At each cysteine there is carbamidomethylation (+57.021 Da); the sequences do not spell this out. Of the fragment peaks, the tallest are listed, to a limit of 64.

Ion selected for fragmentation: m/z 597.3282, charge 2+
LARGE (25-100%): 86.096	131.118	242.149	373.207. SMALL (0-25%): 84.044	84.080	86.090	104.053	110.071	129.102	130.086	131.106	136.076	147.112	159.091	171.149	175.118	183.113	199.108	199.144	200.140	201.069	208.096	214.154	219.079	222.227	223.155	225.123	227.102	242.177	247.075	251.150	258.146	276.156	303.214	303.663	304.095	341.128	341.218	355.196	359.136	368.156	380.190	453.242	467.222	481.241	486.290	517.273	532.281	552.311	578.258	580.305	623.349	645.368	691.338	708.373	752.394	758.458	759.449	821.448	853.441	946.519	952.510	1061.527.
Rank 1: LQVTEHLPEK - firm
Modified residues: none
Calculated monoisotopic mass: 1192.6452 Da
Precursor error: -2.8 ppm
Share of listed intensity explained: 64%
Bonds covered: 8 of 9
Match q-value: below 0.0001
Protein: Complex I assembly factor TIMMDC1, mitochondrial (TIMMDC1, Q9NPL8)
Residues: 240-249
Identified fragments: 84.044 = immonium E-H2O, 84.080 = immonium K-NH3, 86.096 = immonium L/I, 110.071 = immonium H, 129.102 = y1-H2O, 130.086 = y1-NH3, 147.112 = y1, 199.108 = int PE-CO, 214.154 = a2, 223.155 = int HL-CO, 225.123 = b2-NH3, 227.102 = int PE, 242.149 = b2, 251.150 = int HL, 258.146 = y2-H2O, 276.156 = y2, 303.663 = y5-NH3++, 341.218 = b3, 355.196 = y3-H2O, 368.156 = int TEH, 373.207 = y3, 380.190 = int EHL, 467.222 = int VTEH, 481.241 = int TEHL, 486.290 = y4, 532.281 = y9-NH3++, 623.349 = y5, 691.338 = b6-NH3, 708.373 = b6, 752.394 = y6, 821.448 = b7, 853.441 = y7, 952.510 = y8

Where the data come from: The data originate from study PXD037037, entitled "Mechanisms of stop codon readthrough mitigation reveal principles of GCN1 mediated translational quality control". Species listed for the study: Caenorhabditis elegans and Homo sapiens. The digest was prepared with trypsin. The fragmentation method was HCD, and the measurements were made on Q Exactive HF.